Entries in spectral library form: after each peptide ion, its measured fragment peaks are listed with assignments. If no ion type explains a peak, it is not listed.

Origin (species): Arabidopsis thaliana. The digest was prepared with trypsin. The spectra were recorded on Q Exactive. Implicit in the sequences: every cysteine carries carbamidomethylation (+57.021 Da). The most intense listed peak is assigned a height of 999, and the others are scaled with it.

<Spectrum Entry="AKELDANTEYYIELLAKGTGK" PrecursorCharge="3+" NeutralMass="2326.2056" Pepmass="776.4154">
<mzs>329.1862 362.2096 442.2621 449.7783 458.7801 490.3015 515.3229 557.2884 561.3410 568.2673 674.4236 742.3750 787.5081 843.4244 850.4519 885.9632 898.5499 916.5498 943.4794 954.4520 972.4657 1000.0292 1029.6331 1055.5370 1064.5415 1118.5051 1135.5276 1192.7069 1280.5748 1298.5994 1355.7712 1484.8116 1540.7233</mzs>
<intensities>159 209 63 43 65 279 65 116 405 76 478 77 459 36 77 130 114 999 247 135 349 221 728 144 300 187 722 572 138 783 534 219 343</intensities>
<annotation>"b3" "y4" "b4" "y9-H2O(2+)" "y9(2+)" "y5" "y10(2+)" "b5" "y6" "b10(2+)" "y7" "b7" "y8" "b8" "y15(2+)" "y16(2+)" "y9-H2O" "y9" "y17(2+)" "b9-H2O" "b9" "y18(2+)" "y10" "y19-H2O(2+)" "y19(2+)" "b10-NH3" "b10" "y11" "b11-H2O" "b11" "y12" "y13" "b13"</annotation>
</Spectrum>
Assignment confidence: confident

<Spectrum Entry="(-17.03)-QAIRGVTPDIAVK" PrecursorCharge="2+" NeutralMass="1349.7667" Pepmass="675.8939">
<mzs>430.3061 608.3499 642.3832 709.4028 921.4810 1034.5667 1077.6091 1105.6024 1176.6749 1204.6711</mzs>
<intensities>113 78 39 205 999 262 152 772 218 393</intensities>
<annotation>"y4" "b6" "y6" "b7" "b9" "b10" "a11" "b11" "a12" "b12"</annotation>
</Spectrum>
Assignment confidence: confident